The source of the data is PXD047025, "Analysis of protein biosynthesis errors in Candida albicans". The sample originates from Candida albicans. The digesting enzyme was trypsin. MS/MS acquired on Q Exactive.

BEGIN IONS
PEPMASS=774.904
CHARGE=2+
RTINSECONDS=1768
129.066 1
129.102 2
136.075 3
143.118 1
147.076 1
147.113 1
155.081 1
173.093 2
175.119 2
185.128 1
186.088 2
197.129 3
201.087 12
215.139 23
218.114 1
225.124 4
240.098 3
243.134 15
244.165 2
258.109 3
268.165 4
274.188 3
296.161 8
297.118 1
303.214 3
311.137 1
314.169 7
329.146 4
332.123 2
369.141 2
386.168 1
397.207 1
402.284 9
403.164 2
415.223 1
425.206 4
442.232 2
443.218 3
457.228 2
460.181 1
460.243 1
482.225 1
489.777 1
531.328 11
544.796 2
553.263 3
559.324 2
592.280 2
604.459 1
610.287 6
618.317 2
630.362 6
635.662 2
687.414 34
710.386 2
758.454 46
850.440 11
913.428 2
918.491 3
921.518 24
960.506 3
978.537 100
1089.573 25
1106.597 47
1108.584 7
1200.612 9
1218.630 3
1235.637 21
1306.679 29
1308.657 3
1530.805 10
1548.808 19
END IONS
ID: ELAEQGYAGVEVRK - 99%
Monoisotopic mass: 1547.7944 Da; Share of listed intensity explained: 84%; Bond coverage: 12 of 13; Protein match: Small ribosomal subunit protein uS3 (RPS3, A0A1D8PSV5); Residues: 29-42; Order not shown by the fragments: G9-V10
Fragment matches: internal-AG 129.066, y1-H2O 129.102, immonium Y 136.075, y1 147.113, internal-AE-CO 173.093, internal-LA 185.128, internal-QG 186.088, internal-AE 201.087, a2 215.139, b2-H2O 225.124, internal-EQ-H2O 240.098, b2 243.134, internal-EQ 258.109, b3-H2O 296.161, y2 303.214, internal-AEQ-H2O 311.137, b3 314.169, internal-AEQ 329.146, internal-AEQG 386.168, y3 402.284, a4 415.223, b4-H2O 425.206, internal-LAEQ 442.232, b4 443.218, y9^2 489.777, y4 531.328, y10-H2O^2 544.796, b5-H2O 553.263, b6-H2O 610.287, y11^2 618.317, y6 687.414, y13^2 710.386, y7 758.454, y8 921.518, y9 978.537, y10-NH3 1089.573, y10 1106.597, y11-NH3 1218.630, y11 1235.637, y12 1306.679, precursor 1548.808